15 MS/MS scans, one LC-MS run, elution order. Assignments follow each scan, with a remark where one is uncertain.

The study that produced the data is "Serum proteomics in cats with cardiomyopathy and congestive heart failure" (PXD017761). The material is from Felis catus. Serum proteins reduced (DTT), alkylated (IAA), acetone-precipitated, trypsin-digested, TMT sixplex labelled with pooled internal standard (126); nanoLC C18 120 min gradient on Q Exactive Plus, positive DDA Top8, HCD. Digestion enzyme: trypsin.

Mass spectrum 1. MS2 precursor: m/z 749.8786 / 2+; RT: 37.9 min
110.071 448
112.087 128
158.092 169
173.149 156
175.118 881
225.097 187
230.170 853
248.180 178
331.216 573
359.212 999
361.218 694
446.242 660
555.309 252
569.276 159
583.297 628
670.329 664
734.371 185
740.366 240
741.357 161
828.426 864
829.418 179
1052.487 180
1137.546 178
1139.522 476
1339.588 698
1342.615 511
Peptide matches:
#1 [+229.1629]-ESHSPSGPESVR at M+1, 99%
Molecular formula: C59[13C]4H101N18[15N]O23
Matched peaks:
  110.071 imm H
  112.087 imm R-17
  158.092 y1-17
  175.118 y1
  225.097 internal-SH
  230.170 tag ion
  331.216 a1
  359.212 b1
  361.218 y3
  446.242 b2
  555.309 a3
  569.276 b9^2
  583.297 b3
  670.329 b4
  740.366 precursor-18^2
  828.426 y8
  1137.546 b9
  1139.522 y11

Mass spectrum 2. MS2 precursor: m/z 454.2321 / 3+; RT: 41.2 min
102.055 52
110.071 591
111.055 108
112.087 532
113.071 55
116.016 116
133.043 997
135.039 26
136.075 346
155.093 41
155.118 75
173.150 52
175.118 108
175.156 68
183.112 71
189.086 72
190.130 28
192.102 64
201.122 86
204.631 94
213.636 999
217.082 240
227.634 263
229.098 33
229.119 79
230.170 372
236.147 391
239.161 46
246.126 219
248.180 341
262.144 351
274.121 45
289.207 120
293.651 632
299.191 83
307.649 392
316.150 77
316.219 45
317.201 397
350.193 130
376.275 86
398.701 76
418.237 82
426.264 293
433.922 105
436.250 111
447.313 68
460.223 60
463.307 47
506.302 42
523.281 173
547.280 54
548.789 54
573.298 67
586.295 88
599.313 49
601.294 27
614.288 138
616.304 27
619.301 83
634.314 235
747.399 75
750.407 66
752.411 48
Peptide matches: unassigned

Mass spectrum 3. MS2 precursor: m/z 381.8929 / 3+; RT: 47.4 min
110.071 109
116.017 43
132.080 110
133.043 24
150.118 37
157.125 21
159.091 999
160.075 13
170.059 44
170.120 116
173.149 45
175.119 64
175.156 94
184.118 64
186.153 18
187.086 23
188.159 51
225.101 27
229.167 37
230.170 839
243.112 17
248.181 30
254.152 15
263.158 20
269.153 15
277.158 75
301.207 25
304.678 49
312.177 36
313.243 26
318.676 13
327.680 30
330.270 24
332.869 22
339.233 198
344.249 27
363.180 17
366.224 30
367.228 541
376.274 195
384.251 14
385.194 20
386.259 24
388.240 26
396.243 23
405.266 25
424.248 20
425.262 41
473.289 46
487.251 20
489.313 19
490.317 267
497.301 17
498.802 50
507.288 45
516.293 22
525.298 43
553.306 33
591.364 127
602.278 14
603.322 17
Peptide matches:
#1 [+229.1629]-ASQSLLHR at M+3, 55%
Matched peaks:
  110.071 imm H
  175.119 y1
  230.170 tag ion
  301.207 b1
  304.678 y5-17^2
  312.177 y2
  388.240 b2
  425.262 y3
  516.293 b3
  603.322 b4

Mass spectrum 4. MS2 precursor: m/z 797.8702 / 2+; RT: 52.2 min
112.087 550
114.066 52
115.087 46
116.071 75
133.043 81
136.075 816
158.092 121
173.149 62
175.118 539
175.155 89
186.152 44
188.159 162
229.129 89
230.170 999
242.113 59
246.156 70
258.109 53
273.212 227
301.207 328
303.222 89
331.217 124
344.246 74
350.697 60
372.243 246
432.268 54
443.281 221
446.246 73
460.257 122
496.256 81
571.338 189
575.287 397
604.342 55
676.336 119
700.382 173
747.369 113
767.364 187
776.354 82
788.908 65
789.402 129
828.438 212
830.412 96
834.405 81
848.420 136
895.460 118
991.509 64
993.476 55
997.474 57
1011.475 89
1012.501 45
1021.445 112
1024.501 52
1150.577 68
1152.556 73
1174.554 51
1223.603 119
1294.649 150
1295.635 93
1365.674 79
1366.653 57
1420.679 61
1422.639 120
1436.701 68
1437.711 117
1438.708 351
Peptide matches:
#1 [+229.1629]-TEDTGTYYC[+57.0215]VR at M+1, 75%
Matched peaks:
  112.087 imm R-17
  133.043 imm C(cam)
  136.075 imm Y
  158.092 y1-17
  175.118 y1
  230.170 tag ion
  303.222 a1
  331.217 b1
  432.268 a2
  460.257 b2
  575.287 b3
  676.336 b4
  834.405 b6
  997.474 b7

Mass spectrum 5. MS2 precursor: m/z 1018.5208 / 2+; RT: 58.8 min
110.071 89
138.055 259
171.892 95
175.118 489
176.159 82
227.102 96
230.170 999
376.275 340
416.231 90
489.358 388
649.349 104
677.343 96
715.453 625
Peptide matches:
#1 [+229.1629]-GENFSC[+57.0215]TASHPELK[+229.1629] at M+1, 90%
Molecular formula: C82[13C]8H141N21[15N]2O28S
Matched peaks:
  110.071 imm H
  227.102 internal-PE
  230.170 tag ion
  376.275 y1
  416.231 b2
  489.358 y2
  649.349 a4
  677.343 b4
  715.453 y4

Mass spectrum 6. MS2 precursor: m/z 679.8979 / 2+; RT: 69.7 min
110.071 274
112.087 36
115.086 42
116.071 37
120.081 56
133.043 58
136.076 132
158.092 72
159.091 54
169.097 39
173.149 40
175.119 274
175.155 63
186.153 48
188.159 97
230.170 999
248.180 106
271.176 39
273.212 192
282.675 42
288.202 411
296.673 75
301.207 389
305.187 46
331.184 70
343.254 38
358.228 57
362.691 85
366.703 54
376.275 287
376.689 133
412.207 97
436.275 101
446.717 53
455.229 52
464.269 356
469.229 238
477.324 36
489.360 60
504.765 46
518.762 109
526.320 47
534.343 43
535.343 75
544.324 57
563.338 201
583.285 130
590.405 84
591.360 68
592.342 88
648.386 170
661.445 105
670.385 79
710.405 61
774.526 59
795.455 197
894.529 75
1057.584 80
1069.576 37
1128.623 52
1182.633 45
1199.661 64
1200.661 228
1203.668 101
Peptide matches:
#1 [+229.1629]-YVAFNGTK[+229.1629] at M+1, 65%
#2 [+229.1629]-YAVFNGTK[+229.1629] at M+1, 35%
Matched peaks (top candidate):
  120.081 imm F
  136.076 imm Y
  230.170 tag ion
  376.275 y1
  477.324 y2
  534.343 y3
  535.343 a3
  563.338 b3
  648.386 y4
  670.385 precursor-18^2
  710.405 b4
  795.455 y5

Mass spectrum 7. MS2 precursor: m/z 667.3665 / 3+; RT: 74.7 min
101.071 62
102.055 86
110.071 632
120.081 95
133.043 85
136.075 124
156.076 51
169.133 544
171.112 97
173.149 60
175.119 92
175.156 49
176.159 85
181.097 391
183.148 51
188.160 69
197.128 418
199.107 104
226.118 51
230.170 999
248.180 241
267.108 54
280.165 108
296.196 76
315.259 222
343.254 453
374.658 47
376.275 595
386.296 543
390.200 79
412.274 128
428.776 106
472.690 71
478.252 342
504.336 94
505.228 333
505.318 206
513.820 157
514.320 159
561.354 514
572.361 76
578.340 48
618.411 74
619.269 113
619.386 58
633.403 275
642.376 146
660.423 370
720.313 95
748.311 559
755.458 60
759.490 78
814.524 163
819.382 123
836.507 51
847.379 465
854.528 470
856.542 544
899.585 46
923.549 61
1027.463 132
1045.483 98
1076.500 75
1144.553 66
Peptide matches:
#1 [+229.1629]-C[+57.0215]N[+0.9840]NEVPTVPVVGQK[+229.1629], 98%
Molecular formula: C81[13C]8H148N20[15N]2O27S
Matched peaks:
  101.071 imm Q
  102.055 imm E
  133.043 imm C(cam)
  230.170 tag ion
  296.196 internal-VPV
  376.275 y1
  390.200 b1
  428.776 y6^2
  504.336 y2
  505.228 b2
  561.354 y3
  619.269 b3
  660.423 y4
  720.313 a4
  748.311 b4
  759.490 y5
  819.382 a5
  847.379 b5
  856.542 y6
  1027.463 b7-18
  1045.483 b7
  1144.553 b8

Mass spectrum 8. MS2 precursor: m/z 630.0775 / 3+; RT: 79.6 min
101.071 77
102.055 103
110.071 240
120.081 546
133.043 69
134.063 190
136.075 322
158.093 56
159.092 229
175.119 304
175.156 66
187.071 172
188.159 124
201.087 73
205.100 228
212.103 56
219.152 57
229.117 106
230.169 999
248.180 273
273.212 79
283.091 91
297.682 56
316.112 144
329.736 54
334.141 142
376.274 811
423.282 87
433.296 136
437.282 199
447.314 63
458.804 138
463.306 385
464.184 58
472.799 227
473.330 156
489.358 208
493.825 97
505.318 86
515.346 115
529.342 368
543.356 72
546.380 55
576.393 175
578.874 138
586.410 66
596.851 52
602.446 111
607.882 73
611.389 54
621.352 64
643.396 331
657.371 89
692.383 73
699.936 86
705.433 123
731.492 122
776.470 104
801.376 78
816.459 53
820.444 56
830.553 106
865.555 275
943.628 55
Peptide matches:
#1 [+229.1629]-IK[+229.1629]QTREALIK[+229.1629] at M+1, 90%
Molecular formula: C77[13C]12H158N19[15N]3O21
Matched peaks:
  101.071 imm Q
  102.055 imm E
  230.169 tag ion
  376.274 y1
  489.358 y2
  543.356 b5^2
  602.446 y3
  607.882 b6^2
  643.396 b7^2
  699.936 b8^2

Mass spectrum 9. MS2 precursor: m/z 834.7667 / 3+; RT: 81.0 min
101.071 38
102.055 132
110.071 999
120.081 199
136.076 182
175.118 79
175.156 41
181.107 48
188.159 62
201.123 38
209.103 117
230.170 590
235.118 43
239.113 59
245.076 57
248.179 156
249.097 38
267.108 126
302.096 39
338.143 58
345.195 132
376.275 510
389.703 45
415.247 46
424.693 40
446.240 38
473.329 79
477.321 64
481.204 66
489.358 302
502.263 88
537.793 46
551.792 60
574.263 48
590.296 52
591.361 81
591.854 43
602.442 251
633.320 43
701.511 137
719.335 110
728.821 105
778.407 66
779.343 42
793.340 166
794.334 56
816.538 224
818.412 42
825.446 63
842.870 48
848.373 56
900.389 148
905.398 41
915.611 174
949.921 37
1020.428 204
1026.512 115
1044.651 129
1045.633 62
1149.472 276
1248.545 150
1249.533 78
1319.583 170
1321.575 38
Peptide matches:
#1 [+229.1629]-DTGSEEGDEVAHEVDVIIK[+229.1629] at M+2, 99%
Molecular formula: C101[13C]8H176N24[15N]2O40
Matched peaks:
  102.055 imm E
  110.071 imm H
  181.107 internal-AH-28
  209.103 internal-AH
  230.170 tag ion
  239.113 internal-HE-28
  245.076 internal-DE
  249.097 internal-HE-18
  267.108 internal-HE
  302.096 internal-EGD
  338.143 internal-AHE
  345.195 b1
  376.275 y1
  446.240 b2
  481.204 internal-HEVD
  489.358 y2
  590.296 b4
  591.361 y8^2
  602.442 y3
  701.511 y4
  719.335 b5
  728.821 b12^2
  793.340 b13^2
  816.538 y5
  842.870 b14^2
  848.373 b6
  900.389 b15^2
  905.398 b7
  915.611 y6
  949.921 b16^2
  1020.428 b8
  1044.651 y7
  1149.472 b9
  1248.545 b10
  1319.583 b11

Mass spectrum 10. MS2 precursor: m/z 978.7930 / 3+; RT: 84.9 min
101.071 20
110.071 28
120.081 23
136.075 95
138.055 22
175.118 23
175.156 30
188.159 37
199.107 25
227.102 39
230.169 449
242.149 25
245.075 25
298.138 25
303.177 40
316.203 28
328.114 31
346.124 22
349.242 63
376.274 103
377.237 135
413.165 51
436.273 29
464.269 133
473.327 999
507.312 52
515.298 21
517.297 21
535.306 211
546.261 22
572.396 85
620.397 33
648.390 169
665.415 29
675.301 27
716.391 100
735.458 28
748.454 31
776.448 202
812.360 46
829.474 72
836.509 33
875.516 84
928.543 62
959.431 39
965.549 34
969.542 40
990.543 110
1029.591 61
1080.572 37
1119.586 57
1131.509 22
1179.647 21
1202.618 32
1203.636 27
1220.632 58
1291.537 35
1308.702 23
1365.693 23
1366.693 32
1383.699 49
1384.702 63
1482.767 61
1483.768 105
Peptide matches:
#1 [+229.1629]-PGFGQLVTPEADAMC[+57.0215]TAFHENEQR, 90%
Molecular formula: C123[13C]4H193N34[15N]O41S2
Matched peaks:
  101.071 imm Q
  110.071 imm H
  120.081 imm F
  175.118 y1
  230.169 tag ion
  303.177 y2
  546.261 y4
  675.301 y5
  716.391 b5
  812.360 y6
  829.474 b6
  928.543 b7
  959.431 y7
  1029.591 b8
  1131.509 y9
  1291.537 y10
  1308.702 b11-18

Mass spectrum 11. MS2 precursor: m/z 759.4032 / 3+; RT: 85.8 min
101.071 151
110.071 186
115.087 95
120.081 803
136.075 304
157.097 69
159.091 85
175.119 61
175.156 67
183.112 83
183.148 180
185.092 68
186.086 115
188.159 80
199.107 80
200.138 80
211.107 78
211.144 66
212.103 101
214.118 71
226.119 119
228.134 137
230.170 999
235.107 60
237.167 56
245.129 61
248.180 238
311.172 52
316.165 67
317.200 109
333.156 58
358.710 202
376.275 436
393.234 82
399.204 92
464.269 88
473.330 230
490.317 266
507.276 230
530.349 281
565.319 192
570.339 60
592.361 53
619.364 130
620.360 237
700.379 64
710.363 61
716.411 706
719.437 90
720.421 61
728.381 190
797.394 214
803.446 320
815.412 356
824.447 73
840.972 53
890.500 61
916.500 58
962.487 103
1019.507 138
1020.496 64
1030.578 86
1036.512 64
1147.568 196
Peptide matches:
#1 [+229.1629]-SFTYSFGQVNLSPENK[+229.1629], 75%
Matched peaks:
  101.071 imm Q
  120.081 imm F
  136.075 imm Y
  157.097 internal-SP-28
  185.092 internal-SP
  186.086 internal-GQ
  200.138 internal-QV-28
  214.118 internal-VN
  228.134 internal-QV
  230.170 tag ion
  235.107 internal-SF
  317.200 b1
  333.156 internal-FGQ
  358.710 y4^2
  376.275 y1
  464.269 b2
  490.317 y2
  507.276 y7-17^2
  565.319 b3
  619.364 y3
  710.363 b4-18
  716.411 y4
  728.381 b4
  797.394 b5-18
  803.446 y5
  815.412 b5
  962.487 b6
  1019.507 b7
  1030.578 y7
  1147.568 b8

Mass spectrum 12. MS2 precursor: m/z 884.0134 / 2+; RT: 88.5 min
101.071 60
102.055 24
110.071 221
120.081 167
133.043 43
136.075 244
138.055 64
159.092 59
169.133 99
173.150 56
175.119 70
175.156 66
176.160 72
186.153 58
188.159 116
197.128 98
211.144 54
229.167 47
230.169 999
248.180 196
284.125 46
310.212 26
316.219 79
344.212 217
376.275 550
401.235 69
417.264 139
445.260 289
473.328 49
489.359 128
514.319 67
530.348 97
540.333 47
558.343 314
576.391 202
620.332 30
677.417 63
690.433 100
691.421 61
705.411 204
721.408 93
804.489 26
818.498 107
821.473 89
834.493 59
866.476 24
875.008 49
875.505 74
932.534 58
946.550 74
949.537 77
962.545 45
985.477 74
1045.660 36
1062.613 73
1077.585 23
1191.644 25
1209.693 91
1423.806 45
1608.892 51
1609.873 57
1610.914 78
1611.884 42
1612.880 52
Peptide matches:
#1 [+229.1629]-NTLFLQMNSLK[+229.1629], 75%
Matched peaks:
  101.071 imm Q
  120.081 imm F
  230.169 tag ion
  316.219 a1
  344.212 b1
  376.275 y1
  417.264 a2
  445.260 b2
  489.359 y2
  530.348 a3
  540.333 b3-18
  558.343 b3
  576.391 y3
  677.417 a4
  690.433 y4
  705.411 b4
  818.498 b5
  821.473 y5
  875.008 precursor-18^2
  875.505 precursor-17^2
  946.550 b6
  949.537 y6
  1062.613 y7
  1077.585 b7
  1191.644 b8
  1209.693 y8
  1423.806 y10

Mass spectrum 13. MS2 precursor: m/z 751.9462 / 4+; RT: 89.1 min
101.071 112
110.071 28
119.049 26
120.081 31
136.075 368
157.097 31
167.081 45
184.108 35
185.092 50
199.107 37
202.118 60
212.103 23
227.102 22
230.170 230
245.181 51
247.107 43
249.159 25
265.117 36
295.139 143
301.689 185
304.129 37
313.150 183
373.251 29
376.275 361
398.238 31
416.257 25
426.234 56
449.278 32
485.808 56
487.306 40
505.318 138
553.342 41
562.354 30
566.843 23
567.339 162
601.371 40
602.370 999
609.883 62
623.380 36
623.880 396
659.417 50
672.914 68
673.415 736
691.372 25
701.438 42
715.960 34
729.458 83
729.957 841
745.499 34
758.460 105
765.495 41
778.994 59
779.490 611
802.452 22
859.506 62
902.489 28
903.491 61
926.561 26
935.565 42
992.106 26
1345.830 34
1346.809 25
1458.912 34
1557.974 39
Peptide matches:
#1 [+229.1629]-ASK[+229.1629]PQYLVLVPSQLYTGVPEK[+229.1629], 99%
Molecular formula: C132[13C]12H233N28[15N]3O37
Matched peaks:
  101.071 imm Q
  136.075 imm Y
  157.097 internal-GV
  167.081 internal-PS-18
  185.092 internal-PS
  199.107 internal-PE-28
  227.102 internal-PE
  230.170 tag ion
  247.107 internal-YT-18
  265.117 internal-YT
  295.139 internal-PSQ-18
  301.689 y3^2
  313.150 internal-PSQ
  373.251 b3^2
  376.275 y1
  426.234 internal-PSQL
  485.808 b5^2
  487.306 y2-18
  505.318 y2
  567.339 b6^2
  602.370 y3
  623.880 b7^2
  673.415 b8^2
  701.438 y4
  729.957 b9^2
  745.499 b3
  758.460 y5
  779.490 b10^2
  859.506 y6
  926.561 b13-18^2
  935.565 b13^2
  992.106 b14^2
  1345.830 b8
  1458.912 b9
  1557.974 b10

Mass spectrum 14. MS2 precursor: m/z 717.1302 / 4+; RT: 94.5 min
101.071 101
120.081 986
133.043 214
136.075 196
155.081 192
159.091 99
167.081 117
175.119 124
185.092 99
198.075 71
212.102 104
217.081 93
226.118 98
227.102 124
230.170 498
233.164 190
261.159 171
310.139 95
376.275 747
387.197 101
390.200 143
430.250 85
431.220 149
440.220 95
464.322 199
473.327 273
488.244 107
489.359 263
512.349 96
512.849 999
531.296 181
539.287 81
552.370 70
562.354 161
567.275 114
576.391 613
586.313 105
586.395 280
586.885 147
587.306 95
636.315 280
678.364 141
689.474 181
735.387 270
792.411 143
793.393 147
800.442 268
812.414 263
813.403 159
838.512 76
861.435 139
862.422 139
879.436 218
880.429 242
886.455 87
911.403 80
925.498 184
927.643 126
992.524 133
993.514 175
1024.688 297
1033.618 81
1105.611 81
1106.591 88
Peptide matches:
#1 [+229.1629]-EATFNSLLC[+57.0215]PPDTGVSEQLSLK[+229.1629] at M+1, 80%
Matched peaks:
  101.071 imm Q
  120.081 imm F
  133.043 imm C(cam)
  230.170 tag ion
  310.139 internal-PPD
  376.275 y1
  430.250 b2
  489.359 y2
  531.296 b3
  567.275 internal-PPDTGV
  576.391 y3
  678.364 b4
  689.474 y4
  792.411 b5
  800.442 y13^2
  861.435 b6-18
  879.436 b6
  992.524 b7
  1105.611 b8

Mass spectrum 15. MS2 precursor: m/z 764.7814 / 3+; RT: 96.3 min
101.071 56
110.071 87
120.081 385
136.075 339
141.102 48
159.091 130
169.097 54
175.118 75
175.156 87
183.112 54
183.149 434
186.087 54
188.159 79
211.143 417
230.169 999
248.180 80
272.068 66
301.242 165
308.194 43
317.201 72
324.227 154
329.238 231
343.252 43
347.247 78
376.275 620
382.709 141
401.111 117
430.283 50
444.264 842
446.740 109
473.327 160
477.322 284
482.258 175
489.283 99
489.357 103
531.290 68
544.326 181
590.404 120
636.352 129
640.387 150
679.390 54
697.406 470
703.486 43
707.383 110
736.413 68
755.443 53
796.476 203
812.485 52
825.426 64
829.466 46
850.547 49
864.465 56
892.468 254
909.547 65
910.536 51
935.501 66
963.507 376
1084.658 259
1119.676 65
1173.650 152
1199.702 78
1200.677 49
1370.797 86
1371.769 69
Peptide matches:
#1 [+229.1629]-SINYGQAPLPLLVGYTK[+229.1629], 99%
Molecular formula: C102[13C]8H176N22[15N]2O28
Matched peaks:
  101.071 imm Q
  136.075 imm Y
  230.169 tag ion
  308.194 internal-PLP
  317.201 b1
  324.227 internal-LPL
  376.275 y1
  430.283 b2
  477.322 y2
  544.326 b3
  640.387 y3
  679.390 y4-18
  697.406 y4
  707.383 b4
  796.476 y5
  892.468 b6
  909.547 y6
  963.507 b7
  1119.676 y8
  1173.650 b9